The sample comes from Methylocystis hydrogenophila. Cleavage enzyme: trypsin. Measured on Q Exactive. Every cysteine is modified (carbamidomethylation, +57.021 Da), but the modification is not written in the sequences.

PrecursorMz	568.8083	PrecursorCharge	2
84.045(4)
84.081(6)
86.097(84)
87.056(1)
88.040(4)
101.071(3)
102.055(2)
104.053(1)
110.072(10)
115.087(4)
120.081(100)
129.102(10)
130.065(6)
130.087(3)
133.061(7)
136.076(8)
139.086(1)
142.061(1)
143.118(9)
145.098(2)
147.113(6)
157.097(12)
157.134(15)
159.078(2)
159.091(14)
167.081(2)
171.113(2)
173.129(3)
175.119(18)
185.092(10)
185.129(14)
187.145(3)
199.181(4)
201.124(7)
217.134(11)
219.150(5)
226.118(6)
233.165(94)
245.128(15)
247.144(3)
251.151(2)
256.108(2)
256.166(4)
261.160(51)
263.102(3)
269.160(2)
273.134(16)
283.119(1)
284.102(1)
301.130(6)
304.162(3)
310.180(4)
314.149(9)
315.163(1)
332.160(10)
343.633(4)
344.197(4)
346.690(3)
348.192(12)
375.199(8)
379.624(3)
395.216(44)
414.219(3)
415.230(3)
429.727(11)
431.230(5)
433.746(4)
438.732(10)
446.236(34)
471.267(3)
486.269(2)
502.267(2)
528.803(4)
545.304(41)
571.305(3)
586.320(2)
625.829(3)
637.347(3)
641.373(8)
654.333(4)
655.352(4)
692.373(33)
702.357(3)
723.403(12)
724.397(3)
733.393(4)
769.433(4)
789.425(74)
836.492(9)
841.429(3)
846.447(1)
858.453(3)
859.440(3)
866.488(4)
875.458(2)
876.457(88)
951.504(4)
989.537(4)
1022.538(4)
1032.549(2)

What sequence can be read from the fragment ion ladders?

The neutral mass calculated from the precursor m/z 568.8083 and charge 2+ is 1135.602 Da.

Starting from water plus a proton (19.018), the y series reads from the C-terminus:
y1 175.119: +156.101 = R
y2 304.162: +129.043 = E
y3 375.199: +71.037 = A
y4 446.236: +71.037 = A
y5 545.304: +99.068 = V
y6 692.373: +147.069 = F
y7 789.425: +97.052 = P
y8 876.457: +87.032 = S
y9 989.537: +113.080 = L/I
MH+ minus the last y ion: 147.07 = F

b ladder, read from the N-terminal end, beginning with a proton (1.007):
b2 261.160: +260.153 = possibly F + L/I (order not shown)
b3 348.192: +87.032 = S

Matched to FLSPFVAAER, 1135.603 Da calc. Caveat: nothing in these steps tells L from I.

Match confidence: firm
Fragment annotation: immonium F = 120.08, a2 = 233.17, y8 = 876.46, immonium L/I = 86.10, y7 = 789.43, b2 = 261.16, y7²⁺ = 395.22, y5 = 545.30, y4 = 446.24, y6 = 692.37, y1 = 175.12, int PF = 245.13, int SP-CO = 157.10, b3 = 348.19, int PF-CO = 217.13, y8-H2O²⁺ = 429.73, int SP = 185.09, int SPF = 332.16, y8²⁺ = 438.73, int VA-CO = 143.12, int SPF-H2O = 314.15, y3 = 375.20, int LS = 201.12, int FV-CO = 219.15, int SPFV = 431.23, y9 = 989.54, int PFV = 344.20, immonium E-H2O = 84.05, int FV = 247.14, y8-H2O = 858.45, y6²⁺ = 346.69, int LS-CO = 173.13, y2 = 304.16, int PFVA = 415.23, y9-H2O²⁺ = 486.27, immonium E = 102.06, int VA = 171.11, int SP-H2O = 167.08